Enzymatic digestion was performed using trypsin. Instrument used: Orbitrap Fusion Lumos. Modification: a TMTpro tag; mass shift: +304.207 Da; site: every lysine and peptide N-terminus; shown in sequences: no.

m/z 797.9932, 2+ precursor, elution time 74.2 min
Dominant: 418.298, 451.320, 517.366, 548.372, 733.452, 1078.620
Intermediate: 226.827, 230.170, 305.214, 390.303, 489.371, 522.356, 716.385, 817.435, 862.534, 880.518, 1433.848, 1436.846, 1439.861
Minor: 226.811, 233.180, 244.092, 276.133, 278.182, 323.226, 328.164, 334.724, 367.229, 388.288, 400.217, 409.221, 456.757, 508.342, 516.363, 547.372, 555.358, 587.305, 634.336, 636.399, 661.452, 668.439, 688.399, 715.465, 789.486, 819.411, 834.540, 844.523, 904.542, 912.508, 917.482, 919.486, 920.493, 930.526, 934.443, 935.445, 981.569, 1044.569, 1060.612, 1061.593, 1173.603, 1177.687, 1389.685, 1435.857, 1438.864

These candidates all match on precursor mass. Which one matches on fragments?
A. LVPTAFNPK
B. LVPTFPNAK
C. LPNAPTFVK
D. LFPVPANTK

B, which is LVPTFPNAK. Number of matched b and y ions: 9 for A, 13 for B, 3 for C and 3 for D.

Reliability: 0.99
Matched peaks: y1 (451.320) | y2 (522.356) | y3 (636.399) | y4 (733.452) | y4++ (367.229) | y5 (880.518) | y6 (981.569) | y7 (1078.620) | y8 (1177.687) | b1 (418.298) | b2 (517.366) | b4 (715.465) | b5 (862.534) | y7-H2O (1060.612) | y7-NH3 (1061.593) | b5-H2O (844.523) | a1 (390.303) | a2 (489.371) | a5 (834.540) | prec-NH3++ (789.486) | tag ion (305.214)
Looks chimeric with: EAEGQDFQLYPGELGK, 3+, precursor 797.09. Ions: y2 (508.342) | b3 (634.336) | b5 (819.411) | y6 (904.542) | b6 (934.443)